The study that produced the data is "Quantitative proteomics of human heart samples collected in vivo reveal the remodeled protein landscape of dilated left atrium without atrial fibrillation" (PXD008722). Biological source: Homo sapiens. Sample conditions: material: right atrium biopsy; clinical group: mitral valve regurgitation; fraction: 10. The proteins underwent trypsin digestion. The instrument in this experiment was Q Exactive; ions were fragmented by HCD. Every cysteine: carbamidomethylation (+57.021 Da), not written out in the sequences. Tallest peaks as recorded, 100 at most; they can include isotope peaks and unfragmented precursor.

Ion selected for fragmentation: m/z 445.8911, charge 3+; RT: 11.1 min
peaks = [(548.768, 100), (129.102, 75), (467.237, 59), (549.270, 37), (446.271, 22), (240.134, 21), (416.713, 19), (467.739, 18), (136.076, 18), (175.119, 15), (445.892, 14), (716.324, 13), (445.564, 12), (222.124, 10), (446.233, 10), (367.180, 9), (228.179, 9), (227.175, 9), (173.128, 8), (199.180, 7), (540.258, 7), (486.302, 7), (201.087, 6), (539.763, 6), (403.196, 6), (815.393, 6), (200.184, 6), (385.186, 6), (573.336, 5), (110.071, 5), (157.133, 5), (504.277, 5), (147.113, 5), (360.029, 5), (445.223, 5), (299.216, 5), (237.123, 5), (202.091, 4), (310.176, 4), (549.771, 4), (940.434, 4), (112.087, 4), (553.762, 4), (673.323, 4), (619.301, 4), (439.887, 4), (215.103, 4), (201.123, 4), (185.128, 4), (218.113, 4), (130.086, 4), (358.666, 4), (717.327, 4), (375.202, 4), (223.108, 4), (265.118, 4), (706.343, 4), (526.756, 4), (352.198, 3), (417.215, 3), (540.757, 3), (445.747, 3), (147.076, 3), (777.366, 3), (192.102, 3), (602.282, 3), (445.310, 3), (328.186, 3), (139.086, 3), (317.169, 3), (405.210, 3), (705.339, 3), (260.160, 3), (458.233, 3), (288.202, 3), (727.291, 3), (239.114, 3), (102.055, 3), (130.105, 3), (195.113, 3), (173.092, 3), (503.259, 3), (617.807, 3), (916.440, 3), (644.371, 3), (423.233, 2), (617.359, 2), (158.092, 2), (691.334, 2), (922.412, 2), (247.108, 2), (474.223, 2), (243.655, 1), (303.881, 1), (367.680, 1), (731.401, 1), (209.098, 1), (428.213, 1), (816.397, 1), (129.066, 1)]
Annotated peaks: 175.119: y1, 367.180: y5++, 416.713: y6++, 467.237: y7++, 548.768: y8++, 240.134: b2, 403.196: b3, 158.092: y1-NH3, 474.223: y3-NH3, 602.282: y4-NH3, 716.324: y5-NH3, 358.666: y5-NH3++, 815.393: y6-NH3, 916.440: y7-NH3, 458.233: y7-H2O++, 539.763: y8-H2O++, 540.258: y8-NH3++, 222.124: b2-H2O, 223.108: b2-NH3, 385.186: b3-H2O, 375.202: a3, 439.887: precursor-H2O+++, 445.892: precursor+++, 173.128: int TV-CO, 201.123: int TV, 237.123: int YT-CO, 247.108: int YT-H2O, 265.118: int YT, 112.087: imm R-NH3, 136.076: imm Y, 367.680: y5++ 13C, 417.215: y6++ 13C, 467.739: y7++ 13C, 540.757: y8-NH3++ 13C, 549.270: y8++ 13C, 549.771: y8++ 13C2, 717.327: y5-NH3 13C, 816.397: y6-NH3 13C
Ranking: {"[-17.0265]-QKYTVNQCRR": "99%"}
Modified residues: cyclisation to pyroglutamate on the N-terminus | Theoretical neutral mass: 1334.6514 Da | Cleavages seen: 5 of 9 | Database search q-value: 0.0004 | Measured neutral mass: 1334.651 Da | Order not fixed by the main ion series: Q1-K2, N6-R9